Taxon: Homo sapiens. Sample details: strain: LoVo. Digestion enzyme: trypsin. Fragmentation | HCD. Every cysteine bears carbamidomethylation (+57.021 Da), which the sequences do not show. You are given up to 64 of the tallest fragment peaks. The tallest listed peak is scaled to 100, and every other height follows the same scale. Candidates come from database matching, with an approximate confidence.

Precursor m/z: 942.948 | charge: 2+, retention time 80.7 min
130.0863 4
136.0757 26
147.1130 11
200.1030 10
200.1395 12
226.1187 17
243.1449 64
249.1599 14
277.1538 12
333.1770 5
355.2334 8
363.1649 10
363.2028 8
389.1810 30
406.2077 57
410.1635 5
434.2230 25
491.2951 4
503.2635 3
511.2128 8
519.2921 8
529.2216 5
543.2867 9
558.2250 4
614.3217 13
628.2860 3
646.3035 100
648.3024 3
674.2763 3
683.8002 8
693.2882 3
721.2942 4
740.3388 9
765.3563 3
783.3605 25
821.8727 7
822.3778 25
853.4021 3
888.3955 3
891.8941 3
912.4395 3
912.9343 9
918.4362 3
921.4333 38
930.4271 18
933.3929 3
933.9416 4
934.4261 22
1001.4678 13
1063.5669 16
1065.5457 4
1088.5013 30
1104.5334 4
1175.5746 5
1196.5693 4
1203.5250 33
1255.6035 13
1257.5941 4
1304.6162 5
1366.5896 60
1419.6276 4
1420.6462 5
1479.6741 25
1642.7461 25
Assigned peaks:
- y(1) +K, 147.11
- y(3) +GE, 333.18
- y(4) +T, 434.22
- y(6) +PD, 646.30
- y(7) +H, 783.36
- y(8) +F, 930.43
- y(9) +A, 1001.47
- y(10) +S, 1088.50
- y(11) +D, 1203.53
- y(12) +Y, 1366.59
- y(12)++, 683.80
- y(13) +I, 1479.67
- y(13)++, 740.34
- y(14) +Y, 1642.75
- y(14)++, 821.87
- b(2) +(+43.01)-AK, 243.14
- b(3) +Y, 406.21
- b(4) +I, 519.29
- y(1)-NH3, 130.09
- y(7)-H2O, 765.36
- b(2)-NH3, 226.12
- b(3)-NH3, 389.18
- a(4), 491.30
- precursor-H2O++, 933.94
- precursor-NH3++, 934.43
- internal-YI-CO, 249.16
- internal-YI, 277.15
- imm Y, 136.08
Likeliest peptide: (+43.01)-AKYIYDSAFHPDTGEK
ID confidence: 98%
Alternative assignments: n/a
Mods: carbamylation on the N-terminus
Chemical formula: C85H121N21O28
Theoretical neutral mass: 1883.8690 Da
Matched intensity: 71%
Bond coverage: 12 of 15
Measured neutral mass: 1883.881 Da
Order not fixed by the main ion series: A1-K2, P11-D12, G14-E15